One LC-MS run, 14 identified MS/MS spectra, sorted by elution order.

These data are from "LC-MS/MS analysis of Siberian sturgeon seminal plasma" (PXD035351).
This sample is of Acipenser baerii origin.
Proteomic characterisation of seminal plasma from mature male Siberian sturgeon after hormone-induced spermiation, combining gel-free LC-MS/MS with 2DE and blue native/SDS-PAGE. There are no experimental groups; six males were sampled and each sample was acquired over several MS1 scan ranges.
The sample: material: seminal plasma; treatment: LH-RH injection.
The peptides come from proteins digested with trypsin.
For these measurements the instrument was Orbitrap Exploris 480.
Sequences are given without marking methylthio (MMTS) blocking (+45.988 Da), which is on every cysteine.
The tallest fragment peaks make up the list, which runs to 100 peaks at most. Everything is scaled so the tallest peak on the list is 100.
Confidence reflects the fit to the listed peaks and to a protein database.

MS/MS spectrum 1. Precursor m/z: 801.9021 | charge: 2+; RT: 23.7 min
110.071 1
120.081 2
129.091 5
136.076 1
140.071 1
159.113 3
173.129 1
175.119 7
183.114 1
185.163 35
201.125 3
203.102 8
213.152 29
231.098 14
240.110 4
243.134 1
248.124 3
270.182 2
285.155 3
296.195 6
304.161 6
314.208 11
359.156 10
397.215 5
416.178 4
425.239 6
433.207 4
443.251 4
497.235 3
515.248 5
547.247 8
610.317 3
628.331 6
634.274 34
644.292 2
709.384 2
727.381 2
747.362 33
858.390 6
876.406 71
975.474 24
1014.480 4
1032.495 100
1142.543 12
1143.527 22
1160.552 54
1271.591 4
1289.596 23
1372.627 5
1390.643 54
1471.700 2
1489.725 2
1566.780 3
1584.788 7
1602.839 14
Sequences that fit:
1. LVTEQGVELSNEER [99%]
PTMs: none
Residues whose order the peaks leave open: none
Peak annotations: {"int VT-CO": 173.129, "y1": 175.119, "int VT-H2O": 183.114, "a2": 185.163, "int VT": 201.125, "int TE-CO": 203.102, "int TE": 231.098, "int EL": 243.134, "int QGV": 285.155, "b3-H2O": 296.195, "y2": 304.161, "b3": 314.208, "int TEQ": 359.156, "y3-NH3": 416.178, "b4-H2O": 425.239, "y3": 433.207, "b4": 443.251, "y4": 547.247, "b6-H2O": 610.317, "b6": 628.331, "y5": 634.274, "b7-H2O": 709.384, "y6": 747.362, "y7-H2O": 858.390, "y7": 876.406, "y8": 975.474, "y9-H2O": 1014.480, "y9": 1032.495, "y10-H2O": 1142.543, "y10-NH3": 1143.527, "y10": 1160.552, "y11-H2O": 1271.591, "y11": 1289.596, "y12-H2O": 1372.627, "y12": 1390.643, "y13-H2O": 1471.700, "y13": 1489.725}

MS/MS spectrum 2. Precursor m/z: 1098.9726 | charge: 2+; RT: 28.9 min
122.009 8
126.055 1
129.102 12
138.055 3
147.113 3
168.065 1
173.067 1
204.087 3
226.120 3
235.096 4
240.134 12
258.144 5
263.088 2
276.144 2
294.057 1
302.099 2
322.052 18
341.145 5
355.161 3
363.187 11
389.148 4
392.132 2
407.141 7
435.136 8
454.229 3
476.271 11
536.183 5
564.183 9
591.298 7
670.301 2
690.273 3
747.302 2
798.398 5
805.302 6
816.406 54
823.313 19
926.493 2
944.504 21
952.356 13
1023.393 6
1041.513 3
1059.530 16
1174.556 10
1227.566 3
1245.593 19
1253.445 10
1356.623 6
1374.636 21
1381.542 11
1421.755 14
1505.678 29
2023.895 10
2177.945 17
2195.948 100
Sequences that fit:
1. GDCIEKMEADDKPQDLSEK [99%]
PTMs: only the fixed ones
From protein: Serum albumin 2 (EOD39_11471, A0A662YVA5)
Residues whose order the peaks leave open: G1-C3, P13-Q14, S17-E18
Peak annotations: {"y1-H2O": 129.102, "y1": 147.113, "int PQ": 226.120, "y2-H2O": 258.144, "int CI": 263.088, "a3": 294.057, "int ADD": 302.099, "b3": 322.052, "int PQD": 341.145, "y3": 363.187, "int CIE": 392.132, "a4": 407.141, "b4": 435.136, "int PQDL": 454.229, "y4": 476.271, "a5": 536.183, "b5": 564.183, "y5": 591.298, "int PQDLSE": 670.301, "y7-H2O": 798.398, "b7-H2O": 805.302, "y7": 816.406, "b7": 823.313, "y8-H2O": 926.493, "y8": 944.504, "b8": 952.356, "b9": 1023.393, "y9-H2O": 1041.513, "y9": 1059.530, "y10": 1174.556, "y11": 1245.593, "b11": 1253.445, "y12-H2O": 1356.623, "y12": 1374.636, "b12": 1381.542, "y13": 1505.678}

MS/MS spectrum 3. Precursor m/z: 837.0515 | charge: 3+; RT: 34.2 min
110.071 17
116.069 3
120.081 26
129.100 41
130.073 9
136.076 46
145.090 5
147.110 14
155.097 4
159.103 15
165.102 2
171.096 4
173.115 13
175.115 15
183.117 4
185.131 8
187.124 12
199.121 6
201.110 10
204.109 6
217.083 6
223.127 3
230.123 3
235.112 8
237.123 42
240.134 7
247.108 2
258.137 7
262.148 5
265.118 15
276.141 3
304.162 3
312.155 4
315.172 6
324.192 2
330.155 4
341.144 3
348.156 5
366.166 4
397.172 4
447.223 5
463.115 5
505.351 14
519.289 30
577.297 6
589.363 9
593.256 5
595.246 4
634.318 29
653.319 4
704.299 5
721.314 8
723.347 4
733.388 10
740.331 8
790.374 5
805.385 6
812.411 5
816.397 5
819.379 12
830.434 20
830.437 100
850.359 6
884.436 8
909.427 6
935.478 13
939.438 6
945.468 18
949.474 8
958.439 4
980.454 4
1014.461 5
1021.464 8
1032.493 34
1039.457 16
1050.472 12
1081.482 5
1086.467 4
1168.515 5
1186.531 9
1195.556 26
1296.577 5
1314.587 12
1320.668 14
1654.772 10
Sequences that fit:
1. TYTVEKSDDFQYSDPVDGSISR [99%]
PTMs: none
Residues whose order the peaks leave open: T1-Y2, V4-E5, K6-D9, G18-I20, S21-R22
Peak annotations: {"imm(F)": 120.081, "imm(Y)": 136.076, "y4-NH3++": 223.127, "a2": 237.123, "b2-H2O": 247.108, "y2": 262.148, "b2": 265.118, "int DPV": 312.155, "b3-H2O": 348.156, "b3": 366.166, "b4-H2O": 447.223, "y5": 519.289, "y6": 634.318, "y7": 733.388, "y8": 830.437, "y9": 945.468, "y17++": 958.439, "y18-NH3++": 1014.461, "b9-H2O": 1021.464, "y10": 1032.493, "b9": 1039.457, "b10-H2O": 1168.515, "b10": 1186.531, "y11": 1195.556, "b11-H2O": 1296.577, "b11": 1314.587}

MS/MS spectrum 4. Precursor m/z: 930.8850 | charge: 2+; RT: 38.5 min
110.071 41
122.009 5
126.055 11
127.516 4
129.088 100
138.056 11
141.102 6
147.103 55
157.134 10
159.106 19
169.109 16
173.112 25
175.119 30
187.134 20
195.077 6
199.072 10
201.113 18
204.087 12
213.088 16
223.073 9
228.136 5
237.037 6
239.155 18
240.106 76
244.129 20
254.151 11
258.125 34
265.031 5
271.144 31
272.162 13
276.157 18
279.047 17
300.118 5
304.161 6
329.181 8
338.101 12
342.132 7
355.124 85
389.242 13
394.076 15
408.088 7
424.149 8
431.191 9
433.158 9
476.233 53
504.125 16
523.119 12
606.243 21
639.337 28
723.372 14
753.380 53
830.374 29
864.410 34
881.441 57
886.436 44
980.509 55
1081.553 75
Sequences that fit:
1. EQDCEETVQNYSLEK [99%]
PTMs: only the fixed ones
From protein: S-adenosylmethionine synthase (EOD39_6670, A0A444U9E4)
Residues whose order the peaks leave open: E1-E6, Y11-S12, E14-K15
Peak annotations: {"y2": 276.157, "int TVQ": 329.181, "b3-H2O": 355.124, "y3": 389.242, "int DCE": 394.076, "int CEE": 408.088, "b4-H2O": 504.125, "int DCEE": 523.119, "y5": 639.337, "y6": 753.380, "y7-NH3": 864.410, "y7": 881.441, "y8": 980.509, "y9": 1081.553}

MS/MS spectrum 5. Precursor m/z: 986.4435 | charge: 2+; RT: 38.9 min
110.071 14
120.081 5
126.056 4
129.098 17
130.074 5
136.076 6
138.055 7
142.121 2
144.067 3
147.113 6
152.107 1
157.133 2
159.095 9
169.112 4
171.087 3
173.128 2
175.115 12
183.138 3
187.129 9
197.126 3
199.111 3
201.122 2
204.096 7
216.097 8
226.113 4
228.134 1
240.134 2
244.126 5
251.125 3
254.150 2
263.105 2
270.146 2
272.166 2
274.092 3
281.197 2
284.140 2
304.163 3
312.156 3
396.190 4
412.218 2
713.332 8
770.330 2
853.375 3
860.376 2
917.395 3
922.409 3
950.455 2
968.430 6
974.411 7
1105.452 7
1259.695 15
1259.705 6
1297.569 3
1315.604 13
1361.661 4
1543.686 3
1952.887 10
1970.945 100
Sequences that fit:
1. SQNVNNPIMGGSFNDYSK [90%]
PTMs: none
Residues whose order the peaks leave open: S1-Q2, N3-V4, P7-I8, S12-S17
Peak annotations: {"imm(F)": 120.081, "imm(Y)": 136.076, "y1": 147.113, "b2": 216.097, "y7": 860.376, "y8": 917.395, "y9": 974.411, "y10": 1105.452, "y12-H2O": 1297.569, "y12": 1315.604, "y14": 1543.686}

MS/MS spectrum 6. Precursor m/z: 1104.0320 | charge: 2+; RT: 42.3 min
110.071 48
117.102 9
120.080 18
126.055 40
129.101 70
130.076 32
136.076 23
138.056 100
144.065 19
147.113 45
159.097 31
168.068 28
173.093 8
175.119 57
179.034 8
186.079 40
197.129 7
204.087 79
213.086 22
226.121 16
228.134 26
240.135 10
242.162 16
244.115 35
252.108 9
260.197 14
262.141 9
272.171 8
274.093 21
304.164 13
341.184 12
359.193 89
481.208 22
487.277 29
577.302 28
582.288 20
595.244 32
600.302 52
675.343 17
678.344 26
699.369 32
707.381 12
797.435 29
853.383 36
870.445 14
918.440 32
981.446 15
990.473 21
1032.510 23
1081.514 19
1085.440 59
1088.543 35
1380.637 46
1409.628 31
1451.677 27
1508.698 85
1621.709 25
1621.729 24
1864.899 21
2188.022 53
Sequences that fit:
1. VQDKEVGAYEAVQDDNWLK [99%]
PTMs: none
Residues whose order the peaks leave open: V1-Q2, K4-E5, A11-V12, Q13-D14, D15-W17
Peak annotations: {"y1-H2O": 129.101, "imm(Y)": 136.076, "y1": 147.113, "b2": 228.134, "y2": 260.197, "b5-H2O": 582.288, "b5": 600.302, "y5": 675.343, "b6": 699.369, "y7": 918.440, "y17-H2O++": 981.446, "b9": 990.473, "y9": 1088.543, "y11": 1380.637, "y12": 1451.677, "y13": 1508.698, "y16": 1864.899}

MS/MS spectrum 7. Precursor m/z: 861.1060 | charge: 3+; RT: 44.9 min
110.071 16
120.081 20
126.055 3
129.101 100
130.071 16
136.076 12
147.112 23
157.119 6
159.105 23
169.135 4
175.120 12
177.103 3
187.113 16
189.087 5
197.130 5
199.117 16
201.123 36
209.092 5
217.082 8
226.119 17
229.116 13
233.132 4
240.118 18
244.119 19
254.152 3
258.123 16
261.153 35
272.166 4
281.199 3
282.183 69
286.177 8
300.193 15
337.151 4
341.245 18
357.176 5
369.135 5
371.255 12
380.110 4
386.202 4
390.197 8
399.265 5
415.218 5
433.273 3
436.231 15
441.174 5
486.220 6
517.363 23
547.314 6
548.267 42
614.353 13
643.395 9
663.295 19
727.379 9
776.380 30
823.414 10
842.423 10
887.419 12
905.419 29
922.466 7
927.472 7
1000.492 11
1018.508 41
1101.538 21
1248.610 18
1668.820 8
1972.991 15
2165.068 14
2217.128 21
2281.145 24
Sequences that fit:
1. LSVVEQEKIDKFM[+15.9949]LELDGTENK [99%]
PTMs: oxidation on M13
Residues whose order the peaks leave open: E5-K8, I9-M13, G18-T19
Peak annotations: {"imm(F)": 120.081, "y1-H2O": 129.101, "y1": 147.112, "b2": 201.123, "y2": 261.153, "b3-H2O": 282.183, "int SVV": 286.177, "b3": 300.193, "int VEQ": 357.176, "int QEK": 386.202, "y3": 390.197, "b4": 399.265, "int SVVE": 415.218, "int VEQE": 486.220, "y5": 548.267, "y6": 663.295, "y7": 776.380, "y21+++": 823.414, "y8-H2O": 887.419, "y8": 905.419, "y9-H2O": 1000.492, "y9": 1018.508, "y10-CH4SO": 1101.538, "y11-CH4SO": 1248.610, "y14": 1668.820, "y18-H2O": 2165.068}

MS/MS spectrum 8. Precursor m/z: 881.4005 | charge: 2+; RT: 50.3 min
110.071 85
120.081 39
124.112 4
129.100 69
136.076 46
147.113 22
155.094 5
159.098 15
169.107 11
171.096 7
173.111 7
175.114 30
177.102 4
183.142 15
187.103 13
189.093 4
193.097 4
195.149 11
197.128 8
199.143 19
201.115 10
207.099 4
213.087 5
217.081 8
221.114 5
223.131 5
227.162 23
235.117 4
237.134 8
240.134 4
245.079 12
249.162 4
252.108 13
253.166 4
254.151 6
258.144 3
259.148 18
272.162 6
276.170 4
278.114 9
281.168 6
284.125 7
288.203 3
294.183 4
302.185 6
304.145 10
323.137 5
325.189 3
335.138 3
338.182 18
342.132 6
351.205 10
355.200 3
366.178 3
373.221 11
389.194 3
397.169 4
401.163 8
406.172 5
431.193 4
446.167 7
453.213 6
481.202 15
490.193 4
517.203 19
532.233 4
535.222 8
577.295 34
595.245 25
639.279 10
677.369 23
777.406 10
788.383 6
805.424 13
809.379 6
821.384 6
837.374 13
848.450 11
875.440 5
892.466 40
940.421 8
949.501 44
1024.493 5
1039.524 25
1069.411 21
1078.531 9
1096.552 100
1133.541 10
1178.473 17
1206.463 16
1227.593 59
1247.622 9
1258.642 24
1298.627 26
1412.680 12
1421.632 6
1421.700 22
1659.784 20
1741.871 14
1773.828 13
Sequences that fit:
1. EGYNAMGFSQGGQFLR [99%]
PTMs: none
Residues whose order the peaks leave open: E1-G2, G11-F14, L15-R16
Peak annotations: {"imm(F)": 120.081, "imm(Y)": 136.076, "y2": 288.203, "int GYNA": 406.172, "b4-H2O": 446.167, "b5-H2O": 517.203, "b5": 535.222, "y6": 677.369, "y14++": 788.383, "y7": 805.424, "y8-NH3": 875.440, "y8": 892.466, "y9": 1039.524, "y10-H2O": 1078.531, "y10": 1096.552, "y11": 1227.593, "y12": 1298.627, "y13": 1412.680}

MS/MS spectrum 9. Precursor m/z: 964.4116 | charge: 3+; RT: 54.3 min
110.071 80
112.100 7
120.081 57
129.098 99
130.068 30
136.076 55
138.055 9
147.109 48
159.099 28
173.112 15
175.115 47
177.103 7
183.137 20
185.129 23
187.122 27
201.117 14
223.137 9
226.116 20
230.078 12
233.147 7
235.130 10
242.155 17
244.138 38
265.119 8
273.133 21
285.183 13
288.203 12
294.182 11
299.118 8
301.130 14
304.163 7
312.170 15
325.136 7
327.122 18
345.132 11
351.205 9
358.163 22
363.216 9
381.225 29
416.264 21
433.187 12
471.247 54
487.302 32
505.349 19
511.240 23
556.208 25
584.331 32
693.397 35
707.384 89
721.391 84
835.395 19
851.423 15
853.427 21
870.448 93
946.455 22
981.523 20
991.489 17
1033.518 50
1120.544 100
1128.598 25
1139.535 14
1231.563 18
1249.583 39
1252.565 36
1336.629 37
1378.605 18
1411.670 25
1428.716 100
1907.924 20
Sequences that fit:
1. VSIGGDDSKCLENDYESYYGYAGALR [90%]
PTMs: only the fixed ones
From protein: Serotransferrin-2 (tf2, A0AAD8DEM1)
Residues whose order the peaks leave open: V1-Y15, G20-Y21, G23-A24, L25-R26
Peak annotations: {"imm(Y)": 136.076, "int GGD": 230.078, "y2": 288.203, "y4": 416.264, "y5": 487.302, "y7": 707.384, "y8-NH3": 853.427, "y8": 870.448, "y9": 1033.518, "y10": 1120.544, "y11-H2O": 1231.563, "y11": 1249.583}

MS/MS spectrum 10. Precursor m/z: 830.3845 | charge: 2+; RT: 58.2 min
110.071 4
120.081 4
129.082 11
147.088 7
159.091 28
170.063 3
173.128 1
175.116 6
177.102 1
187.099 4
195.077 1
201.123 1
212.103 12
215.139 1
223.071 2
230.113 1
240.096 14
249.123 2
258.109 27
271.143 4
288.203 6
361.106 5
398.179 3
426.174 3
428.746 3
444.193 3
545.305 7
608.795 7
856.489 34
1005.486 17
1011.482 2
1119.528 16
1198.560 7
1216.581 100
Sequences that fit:
1. EQWPNCPTIQEIR [99%]
PTMs: only the fixed ones
Residues whose order the peaks leave open: E1-Q2, P7-I9, Q10-E11
Peak annotations: {"imm(W)": 159.091, "y1": 175.116, "int PN": 212.103, "int TI": 215.139, "a2": 230.113, "b2-H2O": 240.096, "b2": 258.109, "y2": 288.203, "int WPN": 398.179, "b3-H2O": 426.174, "y7++": 428.746, "y4": 545.305, "y10++": 608.795, "y7": 856.489, "y8": 1005.486, "y9": 1119.528, "y10-H2O": 1198.560, "y10": 1216.581}

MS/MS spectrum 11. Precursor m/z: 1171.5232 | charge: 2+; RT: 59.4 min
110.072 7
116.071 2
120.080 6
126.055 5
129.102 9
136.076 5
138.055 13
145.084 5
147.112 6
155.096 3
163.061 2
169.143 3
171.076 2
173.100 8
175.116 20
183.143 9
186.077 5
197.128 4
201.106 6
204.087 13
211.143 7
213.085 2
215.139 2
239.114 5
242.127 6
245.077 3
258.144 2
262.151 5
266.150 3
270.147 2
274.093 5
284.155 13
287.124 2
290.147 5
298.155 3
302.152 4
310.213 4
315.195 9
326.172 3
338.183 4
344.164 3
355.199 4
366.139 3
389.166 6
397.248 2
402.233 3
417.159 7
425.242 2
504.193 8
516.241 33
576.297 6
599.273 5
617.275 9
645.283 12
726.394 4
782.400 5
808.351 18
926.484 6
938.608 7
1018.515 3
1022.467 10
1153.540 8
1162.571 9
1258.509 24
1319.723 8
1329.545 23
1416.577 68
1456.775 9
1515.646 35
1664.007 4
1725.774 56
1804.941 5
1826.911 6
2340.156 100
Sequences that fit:
1. ISTAEDPIVSASCTIYEPEDR [98%]
PTMs: only the fixed ones
From protein: Histidine-rich glycoprotein-like (FETUB, A0AAD8G3D7)
Residues whose order the peaks leave open: I1-D6, P7-I8, S12-I15, P18-E19, D20-R21
Peak annotations: {"imm(Y)": 136.076, "int TI-H2O": 197.128, "int PI": 211.143, "int DP": 213.085, "int TI": 215.139, "int ED": 245.077, "int VSA": 258.144, "y2": 290.147, "int PIV": 310.213, "int DPI": 326.172, "b4-H2O": 355.199, "int STAE": 389.166, "int PIVS": 397.248, "int TAED": 417.159, "int DPIV": 425.242, "y4": 516.241, "b6-H2O": 599.273, "b6": 617.275, "y5": 645.283, "y6": 808.351, "b9": 926.484, "y10": 1258.509, "y11": 1329.545, "y12": 1416.577, "y13": 1515.646, "y15": 1725.774}

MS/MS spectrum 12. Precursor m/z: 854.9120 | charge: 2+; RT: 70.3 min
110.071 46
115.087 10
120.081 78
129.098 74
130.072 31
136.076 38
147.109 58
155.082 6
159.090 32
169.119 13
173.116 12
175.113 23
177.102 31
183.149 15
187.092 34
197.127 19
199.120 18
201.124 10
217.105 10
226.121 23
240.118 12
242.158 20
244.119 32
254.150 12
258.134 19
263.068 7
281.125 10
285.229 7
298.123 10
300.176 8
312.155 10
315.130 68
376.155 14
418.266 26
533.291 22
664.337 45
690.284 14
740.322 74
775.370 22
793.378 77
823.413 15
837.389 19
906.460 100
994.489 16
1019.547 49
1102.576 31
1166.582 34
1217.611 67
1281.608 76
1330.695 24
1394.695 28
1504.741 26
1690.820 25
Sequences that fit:
1. ADQLDM[+15.9949]LLEMDSAIK [99%]
PTMs: oxidation on M6
From protein: Protein odr-4 homolog (AOXY_G16007, A0AAD8D5J0)
Residues whose order the peaks leave open: A1-Q3, S12-K15
Peak annotations: {"b3": 315.130, "int LDM[+15.9949]": 376.155, "y4": 418.266, "y5": 533.291, "y6": 664.337, "b6": 690.284, "y7-H2O": 775.370, "y7": 793.378, "y8": 906.460, "y9": 1019.547, "y10-CH4SO": 1102.576, "y10": 1166.582, "y11-CH4SO": 1217.611, "y11": 1281.608, "y12-CH4SO": 1330.695, "y12": 1394.695, "y13-H2O": 1504.741}

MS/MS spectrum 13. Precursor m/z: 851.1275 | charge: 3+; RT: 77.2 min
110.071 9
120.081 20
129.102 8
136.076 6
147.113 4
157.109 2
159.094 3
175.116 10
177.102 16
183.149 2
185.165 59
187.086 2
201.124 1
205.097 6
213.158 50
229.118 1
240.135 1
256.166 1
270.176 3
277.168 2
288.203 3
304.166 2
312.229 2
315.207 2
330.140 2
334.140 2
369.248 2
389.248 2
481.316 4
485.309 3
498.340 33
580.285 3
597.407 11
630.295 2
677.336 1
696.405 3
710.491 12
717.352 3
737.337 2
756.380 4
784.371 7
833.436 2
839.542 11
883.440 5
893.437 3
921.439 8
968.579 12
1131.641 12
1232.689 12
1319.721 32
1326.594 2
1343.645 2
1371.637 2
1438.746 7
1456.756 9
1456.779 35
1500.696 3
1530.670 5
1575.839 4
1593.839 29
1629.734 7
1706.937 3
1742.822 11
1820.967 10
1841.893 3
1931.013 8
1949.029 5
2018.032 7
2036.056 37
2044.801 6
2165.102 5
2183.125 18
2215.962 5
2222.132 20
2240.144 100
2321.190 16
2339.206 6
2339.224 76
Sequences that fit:
1. VLVGFSQNLHHSTYEELVPLIR [99%]
PTMs: none
Residues whose order the peaks leave open: V1-L2, P19-L20
Peak annotations: {"imm(H)": 110.071, "imm(F)": 120.081, "imm(Y)": 136.076, "y1-H2O": 157.109, "y1": 175.116, "int GF-CO": 177.102, "a2": 185.165, "int GF": 205.097, "b2": 213.158, "y2": 288.203, "int VGF": 304.166, "b3": 312.229, "int SQN": 330.140, "b4": 369.248, "y4-NH3": 481.316, "y4": 498.340, "y5": 597.407, "y6": 710.491, "y7": 839.542, "b16++": 921.439, "y8": 968.579, "y9": 1131.641, "y10": 1232.689, "y11": 1319.721, "y12": 1456.779, "y13-H2O": 1575.839, "y13": 1593.839, "y14": 1706.937, "y15": 1820.967, "b16": 1841.893, "y16-H2O": 1931.013, "y16": 1949.029, "y17-H2O": 2018.032, "y17": 2036.056, "y18-H2O": 2165.102, "y18": 2183.125, "y19-H2O": 2222.132, "y19": 2240.144, "y20-H2O": 2321.190, "y20": 2339.206}

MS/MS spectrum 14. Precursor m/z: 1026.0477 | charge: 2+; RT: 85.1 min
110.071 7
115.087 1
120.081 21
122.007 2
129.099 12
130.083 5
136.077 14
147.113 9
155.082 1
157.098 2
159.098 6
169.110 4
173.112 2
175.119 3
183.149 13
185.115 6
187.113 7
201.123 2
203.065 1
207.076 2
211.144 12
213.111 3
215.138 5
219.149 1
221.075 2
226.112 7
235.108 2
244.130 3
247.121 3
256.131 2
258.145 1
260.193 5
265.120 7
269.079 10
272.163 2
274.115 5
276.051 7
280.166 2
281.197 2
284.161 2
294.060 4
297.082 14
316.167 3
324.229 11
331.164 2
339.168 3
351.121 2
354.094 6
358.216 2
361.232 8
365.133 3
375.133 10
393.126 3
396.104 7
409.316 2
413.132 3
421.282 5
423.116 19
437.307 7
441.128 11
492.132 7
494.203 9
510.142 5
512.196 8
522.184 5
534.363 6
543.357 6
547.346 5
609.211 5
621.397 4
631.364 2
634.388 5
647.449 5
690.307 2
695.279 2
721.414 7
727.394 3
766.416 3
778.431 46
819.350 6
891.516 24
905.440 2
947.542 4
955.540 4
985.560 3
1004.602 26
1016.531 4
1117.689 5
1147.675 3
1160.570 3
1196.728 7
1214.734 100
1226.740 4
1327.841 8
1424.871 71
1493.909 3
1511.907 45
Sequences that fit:
1. FCGSVSPLPILIGSSSVTLK [99%]
PTMs: only the fixed ones
Residues whose order the peaks leave open: F1-G3, S16-T18
Peak annotations: {"imm(F)": 120.081, "y1": 147.113, "int PL-CO": 183.149, "int VT": 201.123, "int PL": 211.144, "int TL": 215.138, "int GSV": 244.130, "int IGS": 258.145, "y2": 260.193, "a2": 269.079, "int VSP": 284.161, "int CGS": 294.060, "int LPI": 324.229, "int GSVS": 331.164, "b3": 354.094, "int CGSV": 393.126, "a4": 413.132, "int PLPI": 421.282, "b4-H2O": 423.116, "b4": 441.128, "b5-H2O": 522.184, "int PLPIL": 534.363, "y5": 547.346, "b6-H2O": 609.211, "y6": 634.388, "int PLPILI": 647.449, "y7": 721.414, "y8": 778.431, "b8-H2O": 819.350, "y9": 891.516, "y10": 1004.602, "y11": 1117.689, "b11": 1160.570, "y12-H2O": 1196.728, "y12": 1214.734, "y13": 1327.841, "y14": 1424.871, "y15-H2O": 1493.909, "y15": 1511.907}